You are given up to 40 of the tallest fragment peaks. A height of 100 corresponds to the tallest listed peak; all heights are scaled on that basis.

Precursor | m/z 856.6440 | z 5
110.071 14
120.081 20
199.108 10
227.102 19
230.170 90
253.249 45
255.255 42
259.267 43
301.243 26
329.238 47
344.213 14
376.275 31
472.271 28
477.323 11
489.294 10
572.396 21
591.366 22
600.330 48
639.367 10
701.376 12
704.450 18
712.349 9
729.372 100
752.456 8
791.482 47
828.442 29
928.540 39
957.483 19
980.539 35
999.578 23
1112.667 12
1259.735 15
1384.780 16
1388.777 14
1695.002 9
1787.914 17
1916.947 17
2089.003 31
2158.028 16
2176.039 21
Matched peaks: 376.275 = y_1+, 477.323 = y_2+, 591.366 = y_3+, 704.450 = y_4+, 791.482 = y_5+, 928.540 = y_6+, 999.578 = y_7+, 1112.667 = y_8+, 1259.735 = y_9+, 1388.777 = y_10+, 344.213 = b_2+, 472.271 = b_3+, 600.330 = b_4+, 729.372 = b_5+, 828.442 = b_6+, 957.483 = b_7+, 1787.914 = b_12+, 1916.947 = b_13+, 712.349 = b_5-NH3+, 2158.028 = b_16-NH3+, 701.376 = a_5+, 110.071 = H immonium, 120.081 = F immonium, 230.170 = tag ion
Top hit: (tmt)-GGQQEVESEEQK(tmt)EGNSVLSGFNVEFLAHSLNTK(tmt) [0.90]
Formula: C177[13C]12H299N46[15N]3O63; Theoretical neutral mass: 4278.2013 Da; Mass error: -4.1 ppm; Share of listed intensity explained: 63%; Cleavages seen: 18 of 32; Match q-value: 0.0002; Protein: Cupin type-1 domain-containing protein (KIW84_061704, A0A9D4W4Y0); Residues: 220-252; Organism: Pisum sativum; Residues the ladder does not order: G1-G2, S8-K12, G14-V23

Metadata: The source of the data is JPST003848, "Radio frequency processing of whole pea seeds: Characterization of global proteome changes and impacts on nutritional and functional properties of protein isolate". The analysed material came from Lathyrus oleraceus subsp. oleraceus. Experimental condition: material: seed protein isolate. Protease used: trypsin. Measurements were performed with Q Exactive as the instrument.